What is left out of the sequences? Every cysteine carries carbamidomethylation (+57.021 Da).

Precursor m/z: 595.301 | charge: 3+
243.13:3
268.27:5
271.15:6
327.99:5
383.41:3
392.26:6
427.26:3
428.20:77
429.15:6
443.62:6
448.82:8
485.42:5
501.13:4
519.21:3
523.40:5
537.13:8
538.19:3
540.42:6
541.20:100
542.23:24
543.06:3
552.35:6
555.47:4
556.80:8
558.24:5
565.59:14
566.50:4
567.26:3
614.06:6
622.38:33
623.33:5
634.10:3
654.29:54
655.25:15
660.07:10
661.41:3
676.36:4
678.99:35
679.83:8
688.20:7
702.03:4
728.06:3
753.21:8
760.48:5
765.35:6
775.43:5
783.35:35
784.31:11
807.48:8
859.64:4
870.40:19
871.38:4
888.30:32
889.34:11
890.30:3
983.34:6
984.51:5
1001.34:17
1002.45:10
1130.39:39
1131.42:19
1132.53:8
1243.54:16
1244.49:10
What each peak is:
y3 428.20
y4 541.20
y4(2+) 271.15
y5 654.29
y6 783.35
y6(2+) 392.26
y7(2+) 448.82
y14(2+) 807.48
b7 688.20
b9 888.30
b10 1001.34
b10(2+) 501.13
b11 1130.39
b11(2+) 565.59
b12 1243.54
b12(2+) 622.38
b13(2+) 678.99
y6-H2O 765.35
b9-H2O 870.40
b11-H2O(2+) 556.80
y3 isotope 429.15
y4 isotope 542.23
y5 isotope 655.25
y6 isotope 784.31
b9-H2O isotope 871.38
b9 isotope 889.34
b10 isotope 1002.45
b11 isotope 1131.42
b12 isotope 1244.49
Best candidate: GLGTDEDSLIEIICSR[+6.0201], 99%
Calculated mass: 1782.8765 Da | Intensity explained: 79% | Bonds covered: 7 of 15 | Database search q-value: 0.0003 | Observed mass: 1782.881 Da | Stretches of unproven order: G1-L2, G3-D7, S8-L9, C14-R16

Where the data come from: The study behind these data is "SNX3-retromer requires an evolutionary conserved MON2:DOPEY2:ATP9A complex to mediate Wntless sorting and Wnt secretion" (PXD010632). organism=Homo sapiens. Recorded for this sample: strain: RPE-1; material: cell lysate; extract: GFP nanotrap immunoprecipitation; silac channels: GFP (light), GFP-SNX3 (medium), GFP-SNX12 (heavy). Cleavage enzyme: trypsin. Instrument: LTQ Orbitrap Velos, CID. Fragment m/z values are accurate only to about 0.5.